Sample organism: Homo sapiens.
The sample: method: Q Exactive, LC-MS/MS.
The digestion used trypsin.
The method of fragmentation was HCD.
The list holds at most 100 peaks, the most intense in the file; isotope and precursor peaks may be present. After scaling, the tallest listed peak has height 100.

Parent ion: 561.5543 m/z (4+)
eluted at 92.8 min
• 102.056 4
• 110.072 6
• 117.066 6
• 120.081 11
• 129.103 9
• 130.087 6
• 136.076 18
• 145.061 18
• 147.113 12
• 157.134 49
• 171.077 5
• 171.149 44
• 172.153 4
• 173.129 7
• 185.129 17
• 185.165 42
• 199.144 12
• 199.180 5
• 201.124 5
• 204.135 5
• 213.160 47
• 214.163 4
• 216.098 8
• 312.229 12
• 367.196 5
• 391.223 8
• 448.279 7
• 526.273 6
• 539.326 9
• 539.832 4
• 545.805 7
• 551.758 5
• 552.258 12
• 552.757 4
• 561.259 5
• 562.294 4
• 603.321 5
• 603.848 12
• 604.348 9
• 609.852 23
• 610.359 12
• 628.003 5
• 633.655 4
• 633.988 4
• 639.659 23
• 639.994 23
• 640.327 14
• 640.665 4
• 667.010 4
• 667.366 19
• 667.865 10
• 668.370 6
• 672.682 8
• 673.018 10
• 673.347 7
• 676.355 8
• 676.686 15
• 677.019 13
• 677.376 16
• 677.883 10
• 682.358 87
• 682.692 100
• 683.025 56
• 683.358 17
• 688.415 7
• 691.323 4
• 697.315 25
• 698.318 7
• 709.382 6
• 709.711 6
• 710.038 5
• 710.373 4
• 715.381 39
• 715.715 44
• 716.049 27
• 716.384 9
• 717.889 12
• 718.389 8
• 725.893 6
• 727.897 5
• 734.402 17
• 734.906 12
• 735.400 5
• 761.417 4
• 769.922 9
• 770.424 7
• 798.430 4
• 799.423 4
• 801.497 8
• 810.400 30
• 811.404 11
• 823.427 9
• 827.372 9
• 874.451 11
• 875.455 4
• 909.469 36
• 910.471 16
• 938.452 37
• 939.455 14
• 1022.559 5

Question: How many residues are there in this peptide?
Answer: Peptide length = 18 residues.

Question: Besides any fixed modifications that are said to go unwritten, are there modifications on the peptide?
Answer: None to report.

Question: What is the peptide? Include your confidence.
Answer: VVYRQYTDSTFRVPVERK - 99%

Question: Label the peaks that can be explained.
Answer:
imm E	102.056
imm F	120.081
y1-H2O	129.103
y1-NH3	130.087
imm Y	136.076
y1	147.113
a2	171.149
a2 isotope	172.153
b2	199.144
y10++	609.852
y10++ isotope	610.359
y15+++	628.003
y11++	667.366
y11++ isotope	667.865
y11++ 2nd isotope	668.370
y16+++	682.358
y16+++ isotope	682.692
y16+++ 2nd isotope	683.025
y16+++ 3rd isotope	683.358
y12-NH3++	709.382
y17+++	715.381
y17+++ isotope	715.715
y17+++ 2nd isotope	716.049
y17+++ 3rd isotope	716.384
y12++	717.889
y12++ isotope	718.389

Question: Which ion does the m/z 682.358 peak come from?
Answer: m/z 682.358 is due to y16+++, that is, the last 16 residues (YRQYTDSTFRVPVERK), charge 3+.

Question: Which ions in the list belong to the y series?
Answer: y1, y10, y11, y12, y15, y16 and y17.

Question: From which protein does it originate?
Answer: Ceruloplasmin (CP, P00450), residues 782 to 799.

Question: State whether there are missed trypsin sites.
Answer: Count: 3. Location: after R4, R12 and R17.